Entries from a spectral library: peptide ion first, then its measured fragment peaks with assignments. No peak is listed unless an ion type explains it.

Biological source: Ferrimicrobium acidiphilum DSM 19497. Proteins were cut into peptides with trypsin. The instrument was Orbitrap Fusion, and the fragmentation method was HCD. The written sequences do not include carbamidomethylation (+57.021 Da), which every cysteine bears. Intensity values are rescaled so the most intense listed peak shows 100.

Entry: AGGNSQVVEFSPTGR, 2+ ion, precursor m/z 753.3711
300.129 8 b4
346.143 8 EFS-H2O internal
364.152 6 EFS internal
387.163 5 b5
430.242 38 y4
498.200 7 b6-NH3
515.224 13 b6
517.274 37 y5
596.277 6 b7-H2O
597.270 18 b7-NH3
614.294 17 b7
664.346 35 y6
713.360 7 b8
793.388 60 y7
842.398 7 b9
892.455 100 y8
991.525 51 y9
1119.584 19 y10
1206.618 16 y11
Est. probability: 0.99

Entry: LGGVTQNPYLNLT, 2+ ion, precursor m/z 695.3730
200.139 41 a3
212.102 20 NP internal
228.134 100 b3
233.150 36 y2
299.208 59 a4
327.205 25 b4
488.254 54 NPYL internal
556.315 44 b6
601.340 42 PYLNL internal
653.327 43 b7-NH3
670.353 87 b7
703.362 33 y6-NH3
720.390 42 y6
913.443 30 b9-NH3
930.469 75 b9
1043.556 32 b10
1140.563 37 b11-NH3
1157.600 64 b11
Est. probability: 0.99

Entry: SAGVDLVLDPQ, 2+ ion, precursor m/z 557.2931
131.082 6 a2
147.076 12 y1
159.076 6 b2
216.098 9 b3
226.119 25 y2-H2O
227.102 4 y2-NH3
244.129 100 y2
287.172 7 a4
315.166 5 b4
328.187 8 VDL internal
343.160 4 AGVD internal
359.156 22 y3
412.183 7 b5-H2O
430.192 6 b5
441.273 3 DLVL internal
472.241 3 y4
515.282 5 a6
525.267 12 b6-H2O
543.276 14 b6
571.307 4 y5
614.347 3 a7
624.339 7 b7-H2O
642.347 9 b7
755.423 3 b8
870.459 5 b9
Est. probability: 0.99